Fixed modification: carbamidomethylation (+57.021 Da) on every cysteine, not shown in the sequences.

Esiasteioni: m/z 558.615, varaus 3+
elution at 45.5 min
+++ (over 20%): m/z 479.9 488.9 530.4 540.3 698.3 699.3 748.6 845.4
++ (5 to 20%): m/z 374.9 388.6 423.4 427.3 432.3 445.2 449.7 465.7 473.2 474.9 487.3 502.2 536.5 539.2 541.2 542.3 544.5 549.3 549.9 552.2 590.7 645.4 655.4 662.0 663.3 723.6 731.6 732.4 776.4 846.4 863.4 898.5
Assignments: {"b8-H2O²⁺": 423.4, "b8²⁺": 432.3, "y7²⁺": 449.7, "b9-H2O²⁺": 479.9, "b9²⁺": 488.9, "b6-H2O": 645.4, "b6": 663.3, "y5": 698.3, "y5 13C": 699.3, "y12²⁺": 723.6, "b13²⁺": 748.6, "b7": 776.4, "b8-H2O": 845.4, "b8-H2O 13C": 846.4, "b8": 863.4, "y7": 898.5}
Match: MPHSPLISIPHVWC
Confidence in the match: firm
Other candidates: none
Modified residues: only the fixed ones
Monoisotopic mass: 1672.8218 Da
Measured neutral mass: 1672.823 Da
Peptide ends: one end was not made by the enzyme
Residues the ladder does not order: M1-P2, H3-L6, P10-W13

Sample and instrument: Sample details: run type: standard; material: synthetic tryptic peptide pool. The instrument in this experiment was Orbitrap Fusion ETD; ions were fragmented by CID. Fragment tolerance: 0.5 m/z. The sample consists of synthetic peptides.